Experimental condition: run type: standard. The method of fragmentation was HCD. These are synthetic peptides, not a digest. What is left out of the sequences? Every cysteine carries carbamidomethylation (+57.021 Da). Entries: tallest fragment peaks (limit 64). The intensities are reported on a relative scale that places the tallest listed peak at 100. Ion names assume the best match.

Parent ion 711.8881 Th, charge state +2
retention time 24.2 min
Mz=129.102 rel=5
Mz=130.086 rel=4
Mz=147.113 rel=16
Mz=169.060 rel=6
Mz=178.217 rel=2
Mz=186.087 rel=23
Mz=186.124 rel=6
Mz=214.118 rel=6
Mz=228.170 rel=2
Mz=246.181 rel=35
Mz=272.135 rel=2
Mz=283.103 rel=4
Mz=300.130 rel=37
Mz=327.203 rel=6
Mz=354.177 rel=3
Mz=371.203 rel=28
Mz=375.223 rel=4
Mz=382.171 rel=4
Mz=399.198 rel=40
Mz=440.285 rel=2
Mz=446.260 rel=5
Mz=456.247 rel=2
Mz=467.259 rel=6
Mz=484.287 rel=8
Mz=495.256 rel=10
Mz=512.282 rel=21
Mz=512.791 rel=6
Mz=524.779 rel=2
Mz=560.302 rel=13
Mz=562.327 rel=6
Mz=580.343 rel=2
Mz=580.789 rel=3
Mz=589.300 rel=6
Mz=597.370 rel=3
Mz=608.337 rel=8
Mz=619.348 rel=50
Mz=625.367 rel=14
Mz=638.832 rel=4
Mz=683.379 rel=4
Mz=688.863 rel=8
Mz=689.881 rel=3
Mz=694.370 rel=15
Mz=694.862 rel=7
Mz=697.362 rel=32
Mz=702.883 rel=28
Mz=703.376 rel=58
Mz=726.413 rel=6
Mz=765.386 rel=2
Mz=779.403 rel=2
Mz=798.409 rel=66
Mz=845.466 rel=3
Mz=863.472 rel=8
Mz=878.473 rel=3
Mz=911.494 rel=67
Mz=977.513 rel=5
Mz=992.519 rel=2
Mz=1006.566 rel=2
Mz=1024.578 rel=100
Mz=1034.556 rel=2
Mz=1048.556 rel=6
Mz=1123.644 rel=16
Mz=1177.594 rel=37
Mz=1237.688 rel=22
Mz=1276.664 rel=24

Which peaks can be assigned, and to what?
m/z 147.113: y1 +K
m/z 246.181: y2 +V
m/z 375.223: y3 +E
m/z 446.260: y4 +A
m/z 560.302: y5 +N
m/z 697.362: y6 +H
m/z 798.409: y7 +T
m/z 911.494: y8 +L
m/z 456.247: y8^2
m/z 1024.578: y9 +L
m/z 512.791: y9^2
m/z 1123.644: y10 +V
m/z 562.327: y10^2
m/z 1237.688: y11 +N
m/z 619.348: y11^2
m/z 683.379: y12^2 +Q
m/z 186.087: b2 +GQ
m/z 300.130: b3 +N
m/z 399.198: b4 +V
m/z 512.282: b5 +L
m/z 625.367: b6 +L
m/z 726.413: b7 +T
m/z 863.472: b8 +H
m/z 977.513: b9 +N
m/z 1048.556: b10 +A
m/z 524.779: b10^2
m/z 1177.594: b11 +E
m/z 589.300: b11^2
m/z 1276.664: b12 +V
m/z 638.832: b12^2
m/z 129.102: y1-18
m/z 130.086: y1-17
m/z 228.170: y2-18
m/z 1006.566: y9-18
m/z 169.060: b2-17
m/z 283.103: b3-17
m/z 382.171: b4-17
m/z 495.256: b5-17
m/z 608.337: b6-17
m/z 845.466: b8-18
m/z 580.789: b11-17^2
m/z 272.135: a3
m/z 371.203: a4
m/z 484.287: a5
m/z 597.370: a6
m/z 702.883: prec-18^2
m/z 703.376: prec-17^2
m/z 186.124: internal-NV-28
m/z 214.118: internal-NV
m/z 327.203: internal-NVL
m/z 440.285: internal-NVLL

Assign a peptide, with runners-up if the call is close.
1) GQNVLLTHNAEVK (confidence 0.99)

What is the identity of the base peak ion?
m/z 1024.578 = y9; the last 9 residues (LLTHNAEVK), charge 1+.

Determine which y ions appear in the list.
y1, y2, y3, y4, y5, y6, y7, y8, y9, y10, y11 and y12.